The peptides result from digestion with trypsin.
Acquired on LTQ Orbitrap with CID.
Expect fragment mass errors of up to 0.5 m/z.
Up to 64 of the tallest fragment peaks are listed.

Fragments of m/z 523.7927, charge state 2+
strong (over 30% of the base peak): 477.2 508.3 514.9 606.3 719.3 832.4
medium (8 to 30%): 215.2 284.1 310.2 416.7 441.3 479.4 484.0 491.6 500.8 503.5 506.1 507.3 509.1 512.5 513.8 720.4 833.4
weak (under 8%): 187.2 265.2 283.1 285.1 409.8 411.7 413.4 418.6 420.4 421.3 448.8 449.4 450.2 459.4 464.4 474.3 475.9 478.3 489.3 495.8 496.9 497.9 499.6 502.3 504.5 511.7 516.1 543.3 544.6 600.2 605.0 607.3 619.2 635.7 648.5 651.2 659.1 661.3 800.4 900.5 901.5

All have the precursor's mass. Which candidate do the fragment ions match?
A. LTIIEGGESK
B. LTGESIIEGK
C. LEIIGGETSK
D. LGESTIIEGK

Option: A; peptide: LTIIEGGESK.

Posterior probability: 98%
Explained peaks: prec-H2O^2 514.9, y8 832.4, y7 719.3, y5 477.2, y6 606.3, y8 13C 833.4, b2 215.2, y7 13C 720.4, b3-H2O 310.2, b4 441.3, y8^2 416.7, y6 13C 607.3, a2 187.2, b9 900.5, a4 413.4, y5 13C 478.3